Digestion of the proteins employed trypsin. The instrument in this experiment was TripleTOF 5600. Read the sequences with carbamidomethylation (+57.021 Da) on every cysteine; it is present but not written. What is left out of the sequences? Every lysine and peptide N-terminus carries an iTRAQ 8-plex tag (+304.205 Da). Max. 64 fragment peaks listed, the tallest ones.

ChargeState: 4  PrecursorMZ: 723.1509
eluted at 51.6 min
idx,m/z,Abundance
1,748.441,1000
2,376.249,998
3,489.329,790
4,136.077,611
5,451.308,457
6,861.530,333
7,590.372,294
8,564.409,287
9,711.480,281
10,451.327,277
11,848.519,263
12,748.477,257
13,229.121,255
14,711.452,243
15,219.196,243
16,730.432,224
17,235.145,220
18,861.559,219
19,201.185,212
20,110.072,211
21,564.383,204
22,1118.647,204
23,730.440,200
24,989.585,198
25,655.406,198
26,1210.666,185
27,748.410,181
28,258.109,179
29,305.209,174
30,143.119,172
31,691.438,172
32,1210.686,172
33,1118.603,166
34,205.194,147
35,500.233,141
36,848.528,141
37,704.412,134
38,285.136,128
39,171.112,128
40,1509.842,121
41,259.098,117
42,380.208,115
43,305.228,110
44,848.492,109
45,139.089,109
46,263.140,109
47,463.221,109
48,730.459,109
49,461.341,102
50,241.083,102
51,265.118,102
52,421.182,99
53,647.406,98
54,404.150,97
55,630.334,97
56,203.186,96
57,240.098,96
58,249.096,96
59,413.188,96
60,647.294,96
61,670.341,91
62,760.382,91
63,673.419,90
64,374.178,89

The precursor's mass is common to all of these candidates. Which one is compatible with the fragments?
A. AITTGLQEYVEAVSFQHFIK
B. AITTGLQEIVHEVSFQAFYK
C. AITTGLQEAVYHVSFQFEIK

Option: A; peptide: AITTGLQEYVEAVSFQHFIK.

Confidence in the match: very high
Identified fragments:
imm H 110.072
imm Y 136.077
GL-CO internal 143.119
GL internal 171.112
YV-CO internal 235.145
QE-H2O internal 240.098
QE internal 258.109
YV internal 263.140
HF internal 285.136
b1 376.249
y1 451.327
a2 461.341
YVEA internal 463.221
b2 489.329
y2 564.409
b3 590.372
b4-H2O 673.419
b4 691.438
y3 711.480
b5-H2O 730.440
b5 748.441
y4 848.528
b6 861.530
b7 989.585
b8 1118.647
y7 1210.686
y10 1509.842